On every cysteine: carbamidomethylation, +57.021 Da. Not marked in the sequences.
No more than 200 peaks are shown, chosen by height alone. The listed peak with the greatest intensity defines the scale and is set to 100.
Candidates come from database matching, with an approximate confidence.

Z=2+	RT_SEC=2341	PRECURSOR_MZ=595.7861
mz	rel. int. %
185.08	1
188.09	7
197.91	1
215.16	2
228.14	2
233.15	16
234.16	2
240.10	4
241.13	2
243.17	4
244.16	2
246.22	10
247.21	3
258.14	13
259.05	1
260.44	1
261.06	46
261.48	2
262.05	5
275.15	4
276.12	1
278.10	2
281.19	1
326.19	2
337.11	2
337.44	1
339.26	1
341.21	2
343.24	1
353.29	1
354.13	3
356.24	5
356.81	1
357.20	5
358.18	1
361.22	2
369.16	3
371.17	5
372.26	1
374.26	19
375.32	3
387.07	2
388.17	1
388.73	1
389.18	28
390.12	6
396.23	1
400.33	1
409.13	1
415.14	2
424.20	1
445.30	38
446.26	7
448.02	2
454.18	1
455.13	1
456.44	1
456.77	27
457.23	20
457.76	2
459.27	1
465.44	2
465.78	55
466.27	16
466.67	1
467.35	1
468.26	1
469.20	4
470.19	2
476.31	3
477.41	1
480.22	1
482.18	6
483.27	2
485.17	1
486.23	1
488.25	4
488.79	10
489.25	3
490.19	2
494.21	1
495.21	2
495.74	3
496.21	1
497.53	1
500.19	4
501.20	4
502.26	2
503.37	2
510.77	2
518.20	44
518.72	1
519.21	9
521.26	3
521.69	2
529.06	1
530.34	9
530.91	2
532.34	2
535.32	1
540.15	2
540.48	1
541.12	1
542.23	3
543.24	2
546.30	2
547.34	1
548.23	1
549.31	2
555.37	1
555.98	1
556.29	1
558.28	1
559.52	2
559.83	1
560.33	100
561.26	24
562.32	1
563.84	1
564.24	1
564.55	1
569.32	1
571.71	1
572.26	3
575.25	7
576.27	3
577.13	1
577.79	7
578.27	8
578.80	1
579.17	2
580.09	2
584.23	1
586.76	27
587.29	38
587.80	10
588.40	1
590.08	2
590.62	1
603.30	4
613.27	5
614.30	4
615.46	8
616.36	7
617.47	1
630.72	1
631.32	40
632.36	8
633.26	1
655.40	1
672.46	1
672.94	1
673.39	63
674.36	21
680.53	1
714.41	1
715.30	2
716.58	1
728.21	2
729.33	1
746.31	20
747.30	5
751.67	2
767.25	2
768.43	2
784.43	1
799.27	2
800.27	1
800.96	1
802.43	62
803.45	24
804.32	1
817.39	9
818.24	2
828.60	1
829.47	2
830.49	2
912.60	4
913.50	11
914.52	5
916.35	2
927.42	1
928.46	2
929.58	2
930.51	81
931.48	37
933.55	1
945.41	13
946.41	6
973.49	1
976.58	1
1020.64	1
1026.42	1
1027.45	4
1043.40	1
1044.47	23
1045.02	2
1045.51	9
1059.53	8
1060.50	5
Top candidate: MEQEIDAQVK - secure, 99%
Mass error: -6.1 ppm | Cleavages seen: 9 of 9 | From protein: AAA+ ATPase domain-containing protein (AB1Y20_018915, A0AB34JR43) | Protein positions: 596-605 | Organism: Prymnesium parvum | Order taken from the database: none
Annotation:
233.15 a2
243.17 b2-H2O
246.22 y2
261.06 b2
356.24 y3-H2O
357.20 y3-NH3
358.18 y3-NH3 isotope
361.22 a3
371.17 b3-H2O
372.26 b3-H2O isotope
374.26 y3
375.32 y3 isotope
389.18 b3
390.12 b3 isotope
445.30 y4
446.26 y4 isotope
456.77 y8-H2O(2+)
465.78 y8(2+)
500.19 b4-H2O
501.20 b4-NH3
502.26 b4-NH3 isotope
518.20 b4
530.34 y9(2+)
542.23 y5-H2O
560.33 y5
561.26 y5 isotope
586.76 prec-H2O(2+)
603.30 a5
613.27 b5-H2O
631.32 b5
632.36 b5 isotope
673.39 y6
674.36 y6 isotope
746.31 b6
747.30 b6 isotope
802.43 y7
803.45 y7 isotope
817.39 b7
818.24 b7 isotope
913.50 y8-NH3
914.52 y8-NH3 isotope
930.51 y8
931.48 y8 isotope
945.41 b8
946.41 b8 isotope
1027.45 b9-NH3
1044.47 b9
1059.53 y9
1060.50 y9 isotope

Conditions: The sample was prepared from Prymnesium parvum. Conditions of this sample: strain: 12B1; material: lyophilized cell pellet; extract: tryptic peptides (urea/SDS lysate). Protein cleavage by trypsin. These are CID spectra acquired on Orbitrap Fusion. Expect fragment mass errors of up to 0.5 m/z.